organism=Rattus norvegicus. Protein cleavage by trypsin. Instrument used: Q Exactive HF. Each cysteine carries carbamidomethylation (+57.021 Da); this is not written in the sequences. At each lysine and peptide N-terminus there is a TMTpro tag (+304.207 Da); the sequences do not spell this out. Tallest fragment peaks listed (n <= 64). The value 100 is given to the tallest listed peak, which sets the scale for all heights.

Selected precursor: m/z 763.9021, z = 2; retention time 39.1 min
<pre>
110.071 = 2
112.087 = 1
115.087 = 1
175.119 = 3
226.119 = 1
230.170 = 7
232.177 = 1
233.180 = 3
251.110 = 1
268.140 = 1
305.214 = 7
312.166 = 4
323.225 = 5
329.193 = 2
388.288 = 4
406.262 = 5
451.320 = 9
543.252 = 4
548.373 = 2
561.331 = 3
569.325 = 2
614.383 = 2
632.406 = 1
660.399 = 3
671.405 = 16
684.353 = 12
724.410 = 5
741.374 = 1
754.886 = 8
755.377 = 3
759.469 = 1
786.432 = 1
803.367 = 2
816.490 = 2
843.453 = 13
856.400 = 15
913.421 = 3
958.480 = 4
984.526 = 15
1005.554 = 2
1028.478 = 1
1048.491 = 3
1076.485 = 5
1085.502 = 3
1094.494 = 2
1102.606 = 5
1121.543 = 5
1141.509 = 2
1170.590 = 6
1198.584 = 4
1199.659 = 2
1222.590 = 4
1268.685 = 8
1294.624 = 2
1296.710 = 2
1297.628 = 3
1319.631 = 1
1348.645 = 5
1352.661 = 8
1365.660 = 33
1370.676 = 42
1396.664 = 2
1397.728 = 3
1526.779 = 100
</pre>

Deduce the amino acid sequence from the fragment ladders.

The neutral mass calculated from the precursor m/z 763.9021 and charge 2+ is 1525.790 Da.

y ladder from the C-terminus, baseline water + proton = 19.018:
y1 451.320: +432.302 = K(+304.21)
y2 614.383: +163.063 = Y
y3 671.405: +57.022 = G
y4 786.432: +115.027 = D
y5 843.453: +57.021 = G
y6 958.480: +115.027 = D
y7 1121.543: +163.063 = Y
Step from the final y ion to the whole peptide (MH+): 405.25 = T with the terminal +304.21

b-ion series, N-terminus onward, starting at 1.007 (a proton):
b1 406.262: +405.255 = T with the terminal +304.21
b2 569.325: +163.063 = Y
b3 684.353: +115.028 = D
b4 741.374: +57.021 = G
b5 856.400: +115.026 = D
b6 913.421: +57.021 = G
b7 1076.485: +163.064 = Y
Mass difference, last b ion to MH+ minus H2O: 432.30 = K(+304.21)

The spectrum is assigned to TYDGDGYK, calculated mass 1525.791 Da.

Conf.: 99%
Peaks accounted for: 305.214 (whole tag), 406.262 (b1), 451.320 (y1), 569.325 (b2), 614.383 (y2), 671.405 (y3), 684.353 (b3), 741.374 (b4), 786.432 (y4), 843.453 (y5), 856.400 (b5), 913.421 (b6), 958.480 (y6), 1048.491 (a7), 1076.485 (b7), 1121.543 (y7)